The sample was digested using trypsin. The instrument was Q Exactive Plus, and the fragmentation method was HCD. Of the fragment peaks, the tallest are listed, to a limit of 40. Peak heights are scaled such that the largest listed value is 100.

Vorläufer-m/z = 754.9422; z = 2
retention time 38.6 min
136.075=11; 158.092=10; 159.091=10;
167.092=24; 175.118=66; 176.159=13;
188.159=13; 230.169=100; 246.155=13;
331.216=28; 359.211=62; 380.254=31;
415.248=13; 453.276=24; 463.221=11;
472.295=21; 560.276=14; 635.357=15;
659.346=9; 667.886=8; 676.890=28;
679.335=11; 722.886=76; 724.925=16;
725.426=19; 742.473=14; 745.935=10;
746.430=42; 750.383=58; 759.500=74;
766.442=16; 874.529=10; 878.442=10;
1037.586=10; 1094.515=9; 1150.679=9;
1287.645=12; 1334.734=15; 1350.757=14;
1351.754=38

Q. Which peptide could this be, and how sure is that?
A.
1) (+229.16)-ELYDAGVK(+229.16)R | 99%

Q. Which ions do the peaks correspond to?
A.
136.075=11 immonium Y; 158.092=10 y1-NH3; 159.091=10 ?;
167.092=24 ?; 175.118=66 y1; 176.159=13 ?;
188.159=13 ?; 230.169=100 intact tag; 246.155=13 ?;
331.216=28 a1; 359.211=62 b1; 380.254=31 y5²⁺;
415.248=13 ?; 453.276=24 ?; 463.221=11 ?;
472.295=21 b2; 560.276=14 ?; 635.357=15 b3;
659.346=9 ?; 667.886=8 b8²⁺; 676.890=28 ?;
679.335=11 ?; 722.886=76 ?; 724.925=16 ?;
725.426=19 ?; 742.473=14 y5-NH3; 745.935=10 parent-H2O²⁺;
746.430=42 parent-NH3²⁺; 750.383=58 b4; 759.500=74 y5;
766.442=16 ?; 874.529=10 y6; 878.442=10 b6;
1037.586=10 y7; 1094.515=9 ?; 1150.679=9 y8;
1287.645=12 ?; 1334.734=15 ?; 1350.757=14 ?;
1351.754=38 ?

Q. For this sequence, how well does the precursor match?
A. The computed m/z is 754.9455; the error is therefore -4.4 ppm.

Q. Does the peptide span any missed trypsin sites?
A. 1, C-terminal to K8.